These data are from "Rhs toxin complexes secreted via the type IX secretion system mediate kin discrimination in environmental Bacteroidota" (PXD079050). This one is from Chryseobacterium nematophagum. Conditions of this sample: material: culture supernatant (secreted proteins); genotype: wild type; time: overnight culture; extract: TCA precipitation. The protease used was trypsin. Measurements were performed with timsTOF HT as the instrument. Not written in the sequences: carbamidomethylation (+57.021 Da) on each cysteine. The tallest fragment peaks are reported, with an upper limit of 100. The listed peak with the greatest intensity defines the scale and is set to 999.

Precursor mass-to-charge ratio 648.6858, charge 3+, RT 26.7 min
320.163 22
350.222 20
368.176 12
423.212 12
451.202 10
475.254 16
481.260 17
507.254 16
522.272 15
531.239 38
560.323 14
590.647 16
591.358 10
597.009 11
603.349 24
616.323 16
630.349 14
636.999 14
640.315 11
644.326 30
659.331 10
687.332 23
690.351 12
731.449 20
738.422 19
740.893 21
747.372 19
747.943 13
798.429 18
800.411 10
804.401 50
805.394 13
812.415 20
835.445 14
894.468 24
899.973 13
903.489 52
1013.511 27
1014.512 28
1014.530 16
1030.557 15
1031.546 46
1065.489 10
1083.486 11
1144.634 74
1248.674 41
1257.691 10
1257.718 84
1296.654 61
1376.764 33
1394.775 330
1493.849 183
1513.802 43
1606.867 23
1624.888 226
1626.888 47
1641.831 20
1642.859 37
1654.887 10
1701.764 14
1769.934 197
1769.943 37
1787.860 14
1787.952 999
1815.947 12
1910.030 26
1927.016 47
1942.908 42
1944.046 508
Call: GVYMVHIIQGDKKQAEK
Posterior probability: 99%
Modified residues: none; Formula: C86H142N24O25S; Theoretical neutral mass: 1943.0299 Da; Mass error: +2.9 ppm; Matched intensity: 77%; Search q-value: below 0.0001; Species: Chryseobacterium nematophagum; Measured neutral mass: 1943.036 Da
Labelled peaks:
475.25 → y4
603.35 → y5
731.45 → y6
903.49 → y8
1031.55 → y9
1144.63 → y10
1257.72 → y11
1394.78 → y12
1493.85 → y13
1624.89 → y14
1787.95 → y15
894.47 → y15^2
320.16 → b3
451.20 → b4
687.33 → b6
800.41 → b7
1014.53 → y9-NH3
1376.76 → y12-H2O
738.42 → y13-H2O^2
1606.87 → y14-H2O
1769.93 → y15-H2O
659.33 → a6
1944.05 → p
350.22 → int. VHI
368.18 → int. MVH
481.26 → int. MVHI
531.24 → int. YMVH